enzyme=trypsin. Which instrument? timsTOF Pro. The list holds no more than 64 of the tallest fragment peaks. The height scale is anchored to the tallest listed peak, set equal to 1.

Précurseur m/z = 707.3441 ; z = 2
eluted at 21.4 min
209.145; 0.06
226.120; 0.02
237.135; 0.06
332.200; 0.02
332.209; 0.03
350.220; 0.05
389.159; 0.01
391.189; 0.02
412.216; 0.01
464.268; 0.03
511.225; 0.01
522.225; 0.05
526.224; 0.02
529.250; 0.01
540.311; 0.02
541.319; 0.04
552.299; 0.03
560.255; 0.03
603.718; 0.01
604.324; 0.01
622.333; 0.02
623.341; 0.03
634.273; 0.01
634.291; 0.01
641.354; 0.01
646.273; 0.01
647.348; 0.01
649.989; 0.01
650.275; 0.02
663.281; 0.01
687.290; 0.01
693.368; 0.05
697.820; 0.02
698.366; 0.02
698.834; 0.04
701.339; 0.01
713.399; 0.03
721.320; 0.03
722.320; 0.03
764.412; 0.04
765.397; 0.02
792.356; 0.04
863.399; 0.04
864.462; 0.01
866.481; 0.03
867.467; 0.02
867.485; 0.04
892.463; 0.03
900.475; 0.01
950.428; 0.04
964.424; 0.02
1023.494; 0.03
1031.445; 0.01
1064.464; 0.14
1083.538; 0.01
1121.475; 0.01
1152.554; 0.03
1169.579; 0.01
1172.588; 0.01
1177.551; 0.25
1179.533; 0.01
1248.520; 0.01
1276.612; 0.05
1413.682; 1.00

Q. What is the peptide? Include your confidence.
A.
* HVINSAAAQMEDK	0.99

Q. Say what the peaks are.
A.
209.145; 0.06 [none]
226.120; 0.02 [none]
237.135; 0.06 [b2]
332.200; 0.02 [none]
332.209; 0.03 [b3-H2O]
350.220; 0.05 [b3]
389.159; 0.01 [none]
391.189; 0.02 [y3]
412.216; 0.01 [none]
464.268; 0.03 [b4]
511.225; 0.01 [none]
522.225; 0.05 [y4]
526.224; 0.02 [none]
529.250; 0.01 [none]
540.311; 0.02 [none]
541.319; 0.04 [none]
552.299; 0.03 [none]
560.255; 0.03 [none]
603.718; 0.01 [none]
604.324; 0.01 [b6-H2O]
622.333; 0.02 [b6]
623.341; 0.03 [none]
634.273; 0.01 [none]
634.291; 0.01 [b12 2+]
641.354; 0.01 [none]
646.273; 0.01 [none]
647.348; 0.01 [none]
649.989; 0.01 [none]
650.275; 0.02 [y5]
663.281; 0.01 [none]
687.290; 0.01 [none]
693.368; 0.05 [b7]
697.820; 0.02 [none]
698.366; 0.02 [none]
698.834; 0.04 [parent-NH3 2+]
701.339; 0.01 [none]
713.399; 0.03 [none]
721.320; 0.03 [y6]
722.320; 0.03 [none]
764.412; 0.04 [b8]
765.397; 0.02 [none]
792.356; 0.04 [y7]
863.399; 0.04 [y8]
864.462; 0.01 [none]
866.481; 0.03 [none]
867.467; 0.02 [none]
867.485; 0.04 [none]
892.463; 0.03 [b9]
900.475; 0.01 [none]
950.428; 0.04 [y9]
964.424; 0.02 [none]
1023.494; 0.03 [b10]
1031.445; 0.01 [none]
1064.464; 0.14 [y10]
1083.538; 0.01 [none]
1121.475; 0.01 [none]
1152.554; 0.03 [b11]
1169.579; 0.01 [none]
1172.588; 0.01 [none]
1177.551; 0.25 [y11]
1179.533; 0.01 [none]
1248.520; 0.01 [none]
1276.612; 0.05 [y12]
1413.682; 1.00 [parent]

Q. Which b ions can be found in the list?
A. b2, b3, b4, b6, b7, b8, b9, b10, b11 and b12.

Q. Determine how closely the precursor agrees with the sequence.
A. A theoretical m/z of 707.3432 puts the error at +1.3 ppm.

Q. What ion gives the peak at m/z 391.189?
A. Peak m/z 391.189 -> y3: the last 3 residues (EDK), charge 1+.

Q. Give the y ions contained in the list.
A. y3, y4, y5, y6, y7, y8, y9, y10, y11 and y12.